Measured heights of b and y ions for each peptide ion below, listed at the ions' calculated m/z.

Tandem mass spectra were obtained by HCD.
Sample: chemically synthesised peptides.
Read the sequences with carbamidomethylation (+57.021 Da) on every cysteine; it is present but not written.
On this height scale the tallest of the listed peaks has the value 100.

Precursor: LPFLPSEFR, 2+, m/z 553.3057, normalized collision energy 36
mz 175.119 intensity 6.6 y1+
mz 211.144 intensity 13.9 b2+
mz 318.161 intensity 6.5 y5++
mz 322.187 intensity 7.7 y2+
mz 358.213 intensity 22.7 b3+
mz 374.703 intensity 1.2 y6++
mz 451.230 intensity 1.2 y3+
mz 471.297 intensity 3.0 b4+
mz 496.764 intensity 3.3 y8++
mz 538.262 intensity 5.7 y4+
mz 635.315 intensity 100.0 y5+
mz 748.399 intensity 27.7 y6+
mz 895.467 intensity 34.4 y7+
mz 992.520 intensity 7.6 y8+

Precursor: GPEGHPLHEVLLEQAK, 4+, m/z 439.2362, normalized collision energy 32
mz 147.113 intensity 28.1 y1+
mz 155.081 intensity 18.1 b2+
mz 218.150 intensity 26.7 y2+
mz 239.606 intensity 3.7 b5++
mz 284.124 intensity 4.8 b3+
mz 294.671 intensity 3.8 y5++
mz 318.819 intensity 7.0 b9+++
mz 346.208 intensity 21.3 y3+
mz 413.204 intensity 48.4 b8++
mz 475.251 intensity 43.1 y4+
mz 477.725 intensity 100.0 b9++
mz 527.259 intensity 44.3 b10++
mz 533.798 intensity 8.4 y9++
mz 566.305 intensity 3.5 y15+++
mz 583.801 intensity 14.1 b11++
mz 588.335 intensity 58.2 y5+
mz 590.340 intensity 6.1 y10++
mz 638.867 intensity 8.2 y11++
mz 688.341 intensity 8.3 b7+
mz 701.419 intensity 34.4 y6+
mz 825.400 intensity 7.1 b8+
mz 929.530 intensity 3.5 y8+
mz 954.443 intensity 4.5 b9+

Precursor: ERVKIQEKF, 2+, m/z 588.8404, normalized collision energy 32
mz 166.086 intensity 5.4 y1+
mz 286.151 intensity 6.4 b2+
mz 294.181 intensity 24.3 y2+
mz 423.224 intensity 5.3 y3+
mz 442.253 intensity 8.6 b7++
mz 506.301 intensity 100.0 b8++
mz 513.314 intensity 13.0 b4+
mz 524.319 intensity 8.6 y8++
mz 551.282 intensity 4.2 y4+
mz 626.398 intensity 17.3 b5+
mz 754.457 intensity 33.2 b6+
mz 883.500 intensity 56.1 b7+

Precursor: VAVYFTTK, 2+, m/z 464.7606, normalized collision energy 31
mz 147.113 intensity 61.8 y1+
mz 171.113 intensity 100.0 b2+
mz 248.160 intensity 21.8 y2+
mz 270.181 intensity 5.9 b3+
mz 349.208 intensity 27.5 y3+
mz 496.277 intensity 46.9 y4+
mz 659.340 intensity 74.9 y5+
mz 758.408 intensity 88.7 y6+
mz 829.445 intensity 73.5 y7+